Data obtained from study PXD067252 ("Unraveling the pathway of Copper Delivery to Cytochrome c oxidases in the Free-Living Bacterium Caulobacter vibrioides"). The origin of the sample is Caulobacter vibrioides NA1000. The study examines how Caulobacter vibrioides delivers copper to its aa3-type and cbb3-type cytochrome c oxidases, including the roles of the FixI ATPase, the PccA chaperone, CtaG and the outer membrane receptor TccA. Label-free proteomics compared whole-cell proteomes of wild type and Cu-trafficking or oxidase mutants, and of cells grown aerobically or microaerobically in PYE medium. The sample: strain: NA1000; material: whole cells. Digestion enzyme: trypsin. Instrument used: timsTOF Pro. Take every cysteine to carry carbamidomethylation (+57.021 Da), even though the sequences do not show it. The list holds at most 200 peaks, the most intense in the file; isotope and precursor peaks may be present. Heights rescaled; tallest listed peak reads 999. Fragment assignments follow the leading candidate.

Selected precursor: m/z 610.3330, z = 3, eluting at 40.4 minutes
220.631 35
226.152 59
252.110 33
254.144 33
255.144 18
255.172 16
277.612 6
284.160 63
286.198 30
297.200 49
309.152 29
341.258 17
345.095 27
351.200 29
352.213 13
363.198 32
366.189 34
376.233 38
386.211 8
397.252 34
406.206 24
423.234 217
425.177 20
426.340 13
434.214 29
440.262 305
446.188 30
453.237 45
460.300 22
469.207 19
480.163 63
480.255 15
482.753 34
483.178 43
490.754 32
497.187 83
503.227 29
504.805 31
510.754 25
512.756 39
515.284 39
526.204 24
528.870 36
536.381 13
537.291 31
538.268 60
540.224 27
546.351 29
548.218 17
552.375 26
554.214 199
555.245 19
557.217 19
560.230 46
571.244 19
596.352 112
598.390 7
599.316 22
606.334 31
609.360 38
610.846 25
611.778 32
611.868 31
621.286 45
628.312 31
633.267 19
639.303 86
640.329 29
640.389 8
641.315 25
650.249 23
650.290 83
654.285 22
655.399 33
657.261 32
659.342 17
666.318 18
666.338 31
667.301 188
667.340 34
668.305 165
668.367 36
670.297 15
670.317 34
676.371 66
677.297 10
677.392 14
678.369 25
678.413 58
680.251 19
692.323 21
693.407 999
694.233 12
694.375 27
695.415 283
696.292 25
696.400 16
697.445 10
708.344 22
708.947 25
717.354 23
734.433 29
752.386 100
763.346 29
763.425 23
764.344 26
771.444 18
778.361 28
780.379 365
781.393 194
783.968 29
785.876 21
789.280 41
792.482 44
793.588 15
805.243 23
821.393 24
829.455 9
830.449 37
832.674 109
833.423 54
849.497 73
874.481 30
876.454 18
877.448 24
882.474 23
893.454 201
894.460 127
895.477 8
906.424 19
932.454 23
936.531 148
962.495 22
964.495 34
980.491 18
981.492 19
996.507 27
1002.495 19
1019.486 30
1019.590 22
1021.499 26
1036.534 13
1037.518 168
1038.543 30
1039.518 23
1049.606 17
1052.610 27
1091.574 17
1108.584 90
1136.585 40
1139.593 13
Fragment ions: 693.407 = y(7); 780.379 = b(8); 440.262 = y(4); 423.234 = y(4)-NH3; 893.454 = b(9); 554.214 = b(6); 667.301 = b(7); 1037.518 = b(11); 668.305 = b(7) iso1; 936.531 = y(10); 894.460 = b(9) iso1; 596.352 = y(6); 752.386 = a(8); 639.303 = a(7); 497.187 = b(5); 849.497 = y(9); 676.371 = y(7)-NH3; 480.163 = b(5)-NH3; 792.482 = y(8); 1136.585 = b(12); 220.631 = y(4)^2+; 252.110 = b(2); 490.754 = b(10)^2+; 763.346 = b(8)-NH3; 764.344 = b(8)-NH3 iso1; 510.754 = b(11)-NH3^2+; 962.495 = b(10)-H2O; 981.492 = b(10) iso1; 876.454 = b(9)-NH3; 980.491 = b(10); 1049.606 = y(11); 277.612 = b(6)^2+
Peptide call: HNGGMGLLLSGVPGVPPAR 99%
Modified residues: none | Error: -0.3 ppm | Matched intensity: 52% | Backbone bonds with an ion: 11 of 18 | Source protein: Alanine dehydrogenase (CCNA_03689, A0A0H3CC84) | Residues: 152-170 | Precursor neutral mass: 1827.977 Da